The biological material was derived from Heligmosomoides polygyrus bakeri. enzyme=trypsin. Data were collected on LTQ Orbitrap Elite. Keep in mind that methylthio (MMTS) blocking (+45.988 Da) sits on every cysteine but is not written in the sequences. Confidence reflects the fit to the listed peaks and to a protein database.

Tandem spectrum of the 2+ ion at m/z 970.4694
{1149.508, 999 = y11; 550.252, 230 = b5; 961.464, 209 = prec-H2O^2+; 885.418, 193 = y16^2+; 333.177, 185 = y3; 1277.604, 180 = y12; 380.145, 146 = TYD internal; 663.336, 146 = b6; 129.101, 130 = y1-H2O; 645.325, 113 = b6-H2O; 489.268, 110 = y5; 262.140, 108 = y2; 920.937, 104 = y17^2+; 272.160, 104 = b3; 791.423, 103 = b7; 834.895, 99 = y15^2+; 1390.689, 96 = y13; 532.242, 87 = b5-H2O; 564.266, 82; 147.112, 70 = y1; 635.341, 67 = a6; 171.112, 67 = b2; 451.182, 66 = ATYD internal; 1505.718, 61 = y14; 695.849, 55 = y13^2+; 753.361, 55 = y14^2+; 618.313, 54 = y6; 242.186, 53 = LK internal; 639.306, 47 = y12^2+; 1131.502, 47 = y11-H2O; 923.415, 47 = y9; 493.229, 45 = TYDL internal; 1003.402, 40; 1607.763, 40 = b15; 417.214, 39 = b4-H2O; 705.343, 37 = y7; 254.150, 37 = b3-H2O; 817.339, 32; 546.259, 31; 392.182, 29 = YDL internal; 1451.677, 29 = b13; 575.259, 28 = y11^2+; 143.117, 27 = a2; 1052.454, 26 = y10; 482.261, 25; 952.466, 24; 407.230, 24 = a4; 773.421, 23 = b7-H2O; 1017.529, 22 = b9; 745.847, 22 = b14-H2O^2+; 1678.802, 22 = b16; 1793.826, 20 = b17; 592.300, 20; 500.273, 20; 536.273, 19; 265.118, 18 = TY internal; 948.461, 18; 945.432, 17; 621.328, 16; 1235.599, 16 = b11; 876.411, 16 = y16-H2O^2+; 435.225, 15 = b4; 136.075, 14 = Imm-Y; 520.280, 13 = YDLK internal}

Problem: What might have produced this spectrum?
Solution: VATYDLKPEMSSEGVADK - very high, 99%